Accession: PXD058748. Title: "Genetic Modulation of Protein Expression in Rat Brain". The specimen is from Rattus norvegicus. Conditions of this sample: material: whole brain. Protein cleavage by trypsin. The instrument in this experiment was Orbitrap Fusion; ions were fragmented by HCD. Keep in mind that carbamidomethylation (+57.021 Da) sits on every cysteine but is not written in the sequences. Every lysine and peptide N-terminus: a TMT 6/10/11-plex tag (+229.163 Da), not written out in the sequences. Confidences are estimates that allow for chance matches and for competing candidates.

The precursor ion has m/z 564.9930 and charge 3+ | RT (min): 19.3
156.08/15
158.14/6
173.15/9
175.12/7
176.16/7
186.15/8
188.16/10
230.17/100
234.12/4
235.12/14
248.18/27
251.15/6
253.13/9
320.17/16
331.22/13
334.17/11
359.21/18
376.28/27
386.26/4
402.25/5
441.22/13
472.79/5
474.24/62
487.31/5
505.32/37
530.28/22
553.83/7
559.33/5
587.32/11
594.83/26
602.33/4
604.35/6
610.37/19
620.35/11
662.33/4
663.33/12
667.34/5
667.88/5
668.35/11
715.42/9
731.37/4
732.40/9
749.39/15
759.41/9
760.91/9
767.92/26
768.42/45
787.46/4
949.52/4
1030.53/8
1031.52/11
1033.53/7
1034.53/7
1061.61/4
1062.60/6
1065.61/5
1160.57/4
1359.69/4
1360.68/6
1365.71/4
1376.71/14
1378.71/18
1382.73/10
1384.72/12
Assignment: EDIKEDEK
Probability correct: 99%
Close rivals: n/a
Modified residues: only the fixed ones; Order not fixed by the main ion series: none
Fragment assignments:
ion	m/z
y1 +K	376.28
y2 +E	505.32
y3 +D	620.35
y4 +E	749.39
y5^2 +K	553.83
y6^2 +I	610.37
y7^2 +D	667.88
b1 +E	359.21
b2 +D	474.24
b3 +I	587.32
b4^2 +K	472.79
b6^2 +ED	594.83
y2-H2O	487.31
y3-H2O	602.33
a1	331.22
a3	559.33
int(DIKE)	715.42
whole tag	230.17